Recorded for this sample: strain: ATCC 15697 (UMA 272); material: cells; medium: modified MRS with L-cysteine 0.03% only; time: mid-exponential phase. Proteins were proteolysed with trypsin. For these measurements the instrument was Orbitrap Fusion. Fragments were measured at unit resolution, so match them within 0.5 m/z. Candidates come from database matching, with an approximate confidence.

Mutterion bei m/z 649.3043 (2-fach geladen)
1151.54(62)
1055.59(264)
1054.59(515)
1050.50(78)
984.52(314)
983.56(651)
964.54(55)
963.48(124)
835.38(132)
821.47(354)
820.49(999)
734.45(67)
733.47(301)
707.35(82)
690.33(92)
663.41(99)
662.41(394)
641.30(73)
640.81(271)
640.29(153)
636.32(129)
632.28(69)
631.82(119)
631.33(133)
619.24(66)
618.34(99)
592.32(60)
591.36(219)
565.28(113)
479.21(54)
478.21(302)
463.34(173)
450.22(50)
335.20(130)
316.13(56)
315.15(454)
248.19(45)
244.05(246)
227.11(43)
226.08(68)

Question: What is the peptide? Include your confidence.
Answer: NEAYSAAQQSTK
Reliability: 99%

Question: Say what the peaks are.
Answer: 226.08 b2-H2O+, 244.05 b2+, 248.19 y2+, 315.15 b3+, 335.20 y3+, 450.22 a4+, 463.34 y4+, 478.21 b4+, 479.21 b4+ 13C, 565.28 b5+, 591.36 y5+, 618.34 b6-H2O+, 636.32 b6+, 640.29 parent-H2O++, 662.41 y6+, 663.41 y6+ 13C, 690.33 b7-NH3+, 707.35 b7+, 733.47 y7+, 734.45 y7+ 13C, 820.49 y8+, 821.47 y8+ 13C, 835.38 b8+, 963.48 b9+, 964.54 b9+ 13C, 983.56 y9+, 984.52 y9+ 13C, 1050.50 b10+, 1054.59 y10+, 1055.59 y10+ 13C, 1151.54 b11+

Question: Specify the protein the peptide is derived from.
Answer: Allergen V5/Tpx-1 family protein (Blon_1259, B7GRB7, Bifidobacterium longum), residues 665 to 676.

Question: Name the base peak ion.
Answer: The ion y8+ accounts for m/z 820.49: the last 8 residues (SAAQQSTK), charge 1+.

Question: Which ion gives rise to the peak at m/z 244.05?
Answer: The ion b2+ gives the peak at m/z 244.05; it corresponds to the first 2 residues (NE), charge 1+.